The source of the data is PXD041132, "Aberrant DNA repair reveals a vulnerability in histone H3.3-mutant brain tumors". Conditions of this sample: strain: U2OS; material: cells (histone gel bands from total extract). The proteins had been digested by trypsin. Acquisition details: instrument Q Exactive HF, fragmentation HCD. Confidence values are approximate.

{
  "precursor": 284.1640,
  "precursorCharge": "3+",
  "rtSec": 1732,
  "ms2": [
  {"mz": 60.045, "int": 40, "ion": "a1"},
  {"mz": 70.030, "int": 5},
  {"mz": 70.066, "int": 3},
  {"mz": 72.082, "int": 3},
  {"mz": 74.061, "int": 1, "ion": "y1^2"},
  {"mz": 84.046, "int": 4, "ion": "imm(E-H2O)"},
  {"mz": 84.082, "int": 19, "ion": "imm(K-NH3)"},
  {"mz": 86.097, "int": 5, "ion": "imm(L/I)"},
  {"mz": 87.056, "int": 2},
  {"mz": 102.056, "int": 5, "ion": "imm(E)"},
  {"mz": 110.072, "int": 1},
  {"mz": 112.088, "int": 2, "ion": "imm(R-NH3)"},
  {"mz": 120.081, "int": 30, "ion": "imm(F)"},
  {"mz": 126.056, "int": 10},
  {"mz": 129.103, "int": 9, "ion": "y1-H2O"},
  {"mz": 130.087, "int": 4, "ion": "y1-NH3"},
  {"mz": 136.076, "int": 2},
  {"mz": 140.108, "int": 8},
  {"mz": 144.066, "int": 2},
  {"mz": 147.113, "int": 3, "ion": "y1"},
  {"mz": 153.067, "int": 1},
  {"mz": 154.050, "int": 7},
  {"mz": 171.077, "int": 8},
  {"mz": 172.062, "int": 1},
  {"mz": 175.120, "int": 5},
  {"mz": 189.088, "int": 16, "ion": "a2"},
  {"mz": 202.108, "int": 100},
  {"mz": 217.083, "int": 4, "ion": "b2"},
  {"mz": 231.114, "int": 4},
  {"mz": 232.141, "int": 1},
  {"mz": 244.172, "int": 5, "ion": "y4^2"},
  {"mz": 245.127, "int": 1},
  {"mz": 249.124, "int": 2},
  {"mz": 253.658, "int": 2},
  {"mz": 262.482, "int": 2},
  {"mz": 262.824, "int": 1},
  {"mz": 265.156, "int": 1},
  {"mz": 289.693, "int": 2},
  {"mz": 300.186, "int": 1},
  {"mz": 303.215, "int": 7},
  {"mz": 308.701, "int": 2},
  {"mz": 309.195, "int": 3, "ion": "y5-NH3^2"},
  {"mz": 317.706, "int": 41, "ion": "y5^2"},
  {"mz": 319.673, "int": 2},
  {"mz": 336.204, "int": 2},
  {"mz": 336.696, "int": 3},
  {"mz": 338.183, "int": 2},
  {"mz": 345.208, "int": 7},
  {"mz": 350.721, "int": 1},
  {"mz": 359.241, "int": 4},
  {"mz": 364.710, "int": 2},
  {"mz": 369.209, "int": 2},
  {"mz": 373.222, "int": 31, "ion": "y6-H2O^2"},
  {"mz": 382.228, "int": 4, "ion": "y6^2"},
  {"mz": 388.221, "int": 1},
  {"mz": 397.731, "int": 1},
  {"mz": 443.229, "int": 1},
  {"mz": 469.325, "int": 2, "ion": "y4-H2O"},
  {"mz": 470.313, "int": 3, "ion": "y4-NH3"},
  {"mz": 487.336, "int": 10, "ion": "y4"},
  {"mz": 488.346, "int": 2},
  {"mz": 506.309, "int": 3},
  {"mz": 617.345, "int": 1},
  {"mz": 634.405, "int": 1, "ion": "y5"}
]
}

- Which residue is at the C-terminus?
  The residue is lysine (K).

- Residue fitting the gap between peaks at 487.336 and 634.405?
  The spacing comes out at 147.069. That corresponds to phenylalanine (F), residue mass 147.068.

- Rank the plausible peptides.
  SEFIRAK [fairly confident]

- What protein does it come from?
  ARF GTPase-activating protein GIT1 (GIT1, Q9Y2X7), residues 104 to 110.

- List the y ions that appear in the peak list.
  y1, y4, y5 and y6.